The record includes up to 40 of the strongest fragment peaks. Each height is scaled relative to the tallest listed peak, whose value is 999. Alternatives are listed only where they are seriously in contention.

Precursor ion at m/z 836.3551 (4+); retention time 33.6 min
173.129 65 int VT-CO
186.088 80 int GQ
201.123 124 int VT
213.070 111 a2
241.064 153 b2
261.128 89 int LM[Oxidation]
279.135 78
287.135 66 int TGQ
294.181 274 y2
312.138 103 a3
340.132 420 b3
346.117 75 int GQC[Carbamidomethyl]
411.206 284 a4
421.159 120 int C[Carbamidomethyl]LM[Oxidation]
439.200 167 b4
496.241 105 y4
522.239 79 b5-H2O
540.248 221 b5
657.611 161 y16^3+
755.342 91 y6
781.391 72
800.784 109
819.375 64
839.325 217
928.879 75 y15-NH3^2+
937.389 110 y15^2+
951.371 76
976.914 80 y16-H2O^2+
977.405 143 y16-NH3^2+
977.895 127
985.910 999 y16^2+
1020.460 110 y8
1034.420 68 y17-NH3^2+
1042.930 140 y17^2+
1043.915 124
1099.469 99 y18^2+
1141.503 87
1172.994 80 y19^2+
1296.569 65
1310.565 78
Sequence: C[Pyro-carbamidomethyl]PVVTGQC[Carbamidomethyl]LM[Oxidation]LNPPNHC[Carbamidomethyl]ETDHQC[Carbamidomethyl]VSDFK
Conf.: tentative

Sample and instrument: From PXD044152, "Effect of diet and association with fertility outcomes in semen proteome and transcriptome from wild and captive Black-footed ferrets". Material from Mustela nigripes was analysed. The sample: material: semen (pooled by diet group); method: C18 nanoLC 60 min, Orbitrap Exploris 480, data-dependent acquisition. The proteins were cleaved with trypsin.